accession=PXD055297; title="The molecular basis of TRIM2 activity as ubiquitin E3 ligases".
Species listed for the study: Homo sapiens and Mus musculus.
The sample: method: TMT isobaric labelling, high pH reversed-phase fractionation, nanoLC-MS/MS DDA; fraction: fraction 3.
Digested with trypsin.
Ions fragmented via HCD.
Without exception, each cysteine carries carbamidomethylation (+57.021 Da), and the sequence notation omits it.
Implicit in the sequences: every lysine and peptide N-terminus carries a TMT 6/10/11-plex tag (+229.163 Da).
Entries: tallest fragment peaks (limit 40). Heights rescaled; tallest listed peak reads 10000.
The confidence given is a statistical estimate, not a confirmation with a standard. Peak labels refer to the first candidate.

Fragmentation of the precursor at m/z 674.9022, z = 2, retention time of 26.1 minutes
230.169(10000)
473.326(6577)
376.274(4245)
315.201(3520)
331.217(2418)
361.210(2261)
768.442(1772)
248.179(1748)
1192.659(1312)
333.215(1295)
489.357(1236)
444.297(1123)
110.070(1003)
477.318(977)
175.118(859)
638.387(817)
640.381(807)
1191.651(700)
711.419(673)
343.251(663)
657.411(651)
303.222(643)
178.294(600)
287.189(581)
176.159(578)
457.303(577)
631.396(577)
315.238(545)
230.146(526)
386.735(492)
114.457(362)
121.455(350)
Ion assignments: 376.274 (y1 +K) | 477.318 (y2 +T) | 640.381 (y3 +Y) | 711.419 (y4 +A) | 768.442 (y5 +G) | 331.217 (b1 +T) | 444.297 (b2 +L) | 638.387 (b4 +HG) | 303.222 (a1) | 110.070 (H immonium) | 230.169 (intact tag)
Call: TLHGAYTK (99%)
Formula: C56[13C]8H103N13[15N]2O16
Precursor error: -1.3 ppm
Precursor neutral mass: 1347.790 Da
Order not fixed by the main ion series: none